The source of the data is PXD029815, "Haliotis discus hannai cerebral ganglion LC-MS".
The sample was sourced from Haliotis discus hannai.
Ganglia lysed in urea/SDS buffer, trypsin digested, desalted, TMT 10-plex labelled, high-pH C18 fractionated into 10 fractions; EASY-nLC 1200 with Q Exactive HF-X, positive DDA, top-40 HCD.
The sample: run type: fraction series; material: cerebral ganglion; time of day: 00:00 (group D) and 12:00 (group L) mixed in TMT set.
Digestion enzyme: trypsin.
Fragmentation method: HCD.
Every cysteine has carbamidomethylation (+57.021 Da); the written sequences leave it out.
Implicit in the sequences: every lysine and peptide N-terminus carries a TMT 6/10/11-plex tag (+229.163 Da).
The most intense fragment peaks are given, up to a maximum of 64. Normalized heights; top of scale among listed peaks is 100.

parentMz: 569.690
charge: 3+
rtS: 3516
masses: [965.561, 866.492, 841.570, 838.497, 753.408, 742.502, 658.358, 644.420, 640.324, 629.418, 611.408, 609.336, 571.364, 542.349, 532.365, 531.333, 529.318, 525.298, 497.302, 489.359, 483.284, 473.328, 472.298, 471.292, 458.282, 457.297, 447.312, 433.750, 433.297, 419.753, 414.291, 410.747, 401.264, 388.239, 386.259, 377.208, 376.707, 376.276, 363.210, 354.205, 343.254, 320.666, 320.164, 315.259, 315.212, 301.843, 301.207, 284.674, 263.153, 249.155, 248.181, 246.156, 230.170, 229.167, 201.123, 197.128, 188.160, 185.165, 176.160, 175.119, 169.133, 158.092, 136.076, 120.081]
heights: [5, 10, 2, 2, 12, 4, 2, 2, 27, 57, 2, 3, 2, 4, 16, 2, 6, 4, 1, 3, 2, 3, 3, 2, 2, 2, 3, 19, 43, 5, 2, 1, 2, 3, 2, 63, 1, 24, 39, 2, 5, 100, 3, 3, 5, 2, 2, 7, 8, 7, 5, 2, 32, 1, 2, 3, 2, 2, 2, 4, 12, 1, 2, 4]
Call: ASHDILVIPVGK - 99%
Modified residues: only the fixed ones | Chemical formula: C73[13C]8H137N17[15N]2O20 | Theoretical neutral mass: 1706.0496 Da | Matched intensity: 76% | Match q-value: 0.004 | Protein match: Hemocyanin type 1 (A0A7R6RYX0) | Residues: 3322-3333 | Peptide ends: one end was not made by the enzyme
Ion assignments: y1 +K (376.276), y2 +G (433.297), y3 +V (532.365), y4 +P (629.418), y4^2 (315.212), y5 +I (742.502), y6 +V (841.570), b1 +A (301.207), b2 +S (388.239), b3 +H (525.298), b3^2 (263.153), b4 +D (640.324), b4^2 (320.666), b5 +I (753.408), b5^2 (377.208), b6 +L (866.492), b6^2 (433.750), b7 +V (965.561), b7^2 (483.284), y4-H2O (611.408), a3 (497.302), a6 (838.497), internal-PV-CO (169.133), internal-PV (197.128), tag ion (230.170)